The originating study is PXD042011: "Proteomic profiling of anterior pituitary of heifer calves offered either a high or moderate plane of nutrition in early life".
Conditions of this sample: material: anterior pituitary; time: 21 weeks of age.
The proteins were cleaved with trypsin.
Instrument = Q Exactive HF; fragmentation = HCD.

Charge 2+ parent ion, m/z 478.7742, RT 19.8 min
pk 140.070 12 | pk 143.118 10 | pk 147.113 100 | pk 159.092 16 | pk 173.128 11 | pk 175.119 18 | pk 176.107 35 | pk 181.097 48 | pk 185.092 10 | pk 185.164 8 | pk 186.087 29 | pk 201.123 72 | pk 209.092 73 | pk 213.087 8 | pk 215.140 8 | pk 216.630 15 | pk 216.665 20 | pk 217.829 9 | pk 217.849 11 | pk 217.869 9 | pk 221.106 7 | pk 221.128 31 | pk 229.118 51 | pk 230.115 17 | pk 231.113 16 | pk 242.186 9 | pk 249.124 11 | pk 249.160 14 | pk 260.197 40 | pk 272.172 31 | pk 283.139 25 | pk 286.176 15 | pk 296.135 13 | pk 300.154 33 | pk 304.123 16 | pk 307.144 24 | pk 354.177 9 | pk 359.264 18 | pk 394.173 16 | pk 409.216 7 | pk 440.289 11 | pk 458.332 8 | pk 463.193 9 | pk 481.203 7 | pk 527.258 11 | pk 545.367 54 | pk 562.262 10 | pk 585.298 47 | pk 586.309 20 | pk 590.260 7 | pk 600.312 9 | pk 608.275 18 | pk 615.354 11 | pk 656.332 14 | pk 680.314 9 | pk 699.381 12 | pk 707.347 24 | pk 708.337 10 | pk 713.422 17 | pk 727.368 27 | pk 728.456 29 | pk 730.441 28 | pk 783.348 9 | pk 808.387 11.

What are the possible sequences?
EPGQSVVIK
Confidence: confident, 99%

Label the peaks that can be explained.
147.113 y1, 209.092 b2-H2O, 242.186 y2-H2O, 260.197 y2, 283.139 internal-PGQ, 286.176 internal-SVV, 359.264 y3, 394.173 b4-H2O, 458.332 y4, 481.203 b5-H2O, 545.367 y5, 680.314 b7-NH3, 713.422 y7-NH3, 730.441 y7

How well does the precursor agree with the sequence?
By calculation the m/z is 478.7742, which means an error of 0.0 ppm.

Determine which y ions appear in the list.
y1, y2, y3, y4, y5 and y7.

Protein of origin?
FRAS1-related extracellular matrix protein 2 (FREM2, F1MFH3), residues 2265 to 2273.